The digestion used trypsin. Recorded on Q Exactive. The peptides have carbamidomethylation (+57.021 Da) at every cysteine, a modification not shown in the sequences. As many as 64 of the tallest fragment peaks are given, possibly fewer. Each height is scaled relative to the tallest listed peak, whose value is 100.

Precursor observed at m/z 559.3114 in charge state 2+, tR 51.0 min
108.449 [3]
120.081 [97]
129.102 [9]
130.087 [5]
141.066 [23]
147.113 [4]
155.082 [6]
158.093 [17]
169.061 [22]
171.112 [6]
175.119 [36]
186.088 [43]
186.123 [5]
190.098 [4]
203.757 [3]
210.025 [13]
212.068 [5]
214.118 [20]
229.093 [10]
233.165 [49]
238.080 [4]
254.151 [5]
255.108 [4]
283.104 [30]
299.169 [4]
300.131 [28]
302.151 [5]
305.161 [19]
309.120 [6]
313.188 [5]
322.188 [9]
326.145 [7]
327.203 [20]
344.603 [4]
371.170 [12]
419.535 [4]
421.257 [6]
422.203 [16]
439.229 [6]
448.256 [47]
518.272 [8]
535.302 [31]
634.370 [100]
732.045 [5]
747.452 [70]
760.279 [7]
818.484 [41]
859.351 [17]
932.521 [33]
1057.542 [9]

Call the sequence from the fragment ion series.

The precursor ion (m/z 559.3114, charge 2+) has a neutral mass of 1116.608 Da.

y series, C-terminal residue first, counted from water plus a proton (19.018):
y1 175.119: +156.101 = R
y2 322.188: +147.069 = F
y3 421.257: +99.069 = V
y4 535.302: +114.045 = N
y5 634.370: +99.068 = V
y6 747.452: +113.082 = L/I
y7 818.484: +71.032 = A
How far from the last y ion to MH+? 299.13 = residues not identified by this step

From the N-terminus, the b series, with one proton (1.007) as its origin:
b2 186.088: +185.081 = a gap (could be A + N, or G + Q, in either order)
b3 300.131: +114.043 = N
b4 371.170: +71.039 = A

Partial sequence: [185.081]NALVNVFR. Mass does not tell L from I, so L stands for either.

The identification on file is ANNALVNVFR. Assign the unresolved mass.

185.081: AN, 185.080 by calculation
Calculated mass 1116.604 Da; observed 1116.608 Da.

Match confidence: confident
Peak identities: 120.081 -> F immonium, 158.093 -> a2, 169.061 -> b2-17, 175.119 -> y1, 186.088 -> b2, 186.123 -> internal VN-28, 214.118 -> internal VN, 229.093 -> internal NN, 283.104 -> b3-17, 299.169 -> internal NAL, 300.131 -> b3, 305.161 -> y2-17, 313.188 -> internal VNV, 322.188 -> y2, 327.203 -> internal LVN, 371.170 -> b4, 421.257 -> y3, 518.272 -> y4-17, 535.302 -> y4, 634.370 -> y5, 747.452 -> y6, 818.484 -> y7